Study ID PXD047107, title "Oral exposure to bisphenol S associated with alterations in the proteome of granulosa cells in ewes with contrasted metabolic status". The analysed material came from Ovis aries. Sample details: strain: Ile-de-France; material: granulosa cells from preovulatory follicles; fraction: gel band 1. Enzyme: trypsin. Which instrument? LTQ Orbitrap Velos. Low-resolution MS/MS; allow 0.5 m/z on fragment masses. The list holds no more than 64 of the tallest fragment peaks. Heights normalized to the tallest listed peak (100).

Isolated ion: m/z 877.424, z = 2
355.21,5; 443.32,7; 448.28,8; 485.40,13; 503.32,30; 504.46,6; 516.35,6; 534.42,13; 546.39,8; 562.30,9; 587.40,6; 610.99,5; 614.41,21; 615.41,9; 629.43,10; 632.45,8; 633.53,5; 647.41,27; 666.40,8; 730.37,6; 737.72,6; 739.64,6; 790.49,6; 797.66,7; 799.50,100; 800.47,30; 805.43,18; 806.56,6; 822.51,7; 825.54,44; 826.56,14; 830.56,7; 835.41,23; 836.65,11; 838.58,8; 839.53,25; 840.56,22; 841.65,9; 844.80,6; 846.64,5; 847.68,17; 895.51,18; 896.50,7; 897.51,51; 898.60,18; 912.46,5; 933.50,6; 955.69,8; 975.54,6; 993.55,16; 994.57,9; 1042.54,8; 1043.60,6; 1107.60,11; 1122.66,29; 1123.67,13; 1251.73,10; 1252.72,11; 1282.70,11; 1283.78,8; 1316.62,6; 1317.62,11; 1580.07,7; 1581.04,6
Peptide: LYKELPDPQESIQR + a calcium ion in place of two protons (+37.947 Da) (site open), probability 90%
Ion assignments:
ion	m/z
y_4	503.32
y_5	632.45
y_9	1107.60
y_10++	610.99
y_12++	739.64
b_4	534.42
b_5	647.41
b_7	897.51
b_8	994.57
b_9	1122.66
b_10	1251.73
b_13++	790.49
y_4-H2O	485.40
y_5-H2O	614.41
y_7-H2O	839.53
y_8-NH3	993.55
y_11-H2O++	666.40
b_4-H2O	516.35
b_5-H2O	629.43
y_4 13C	504.46
b_7 13C	898.60
b_9 13C	1123.67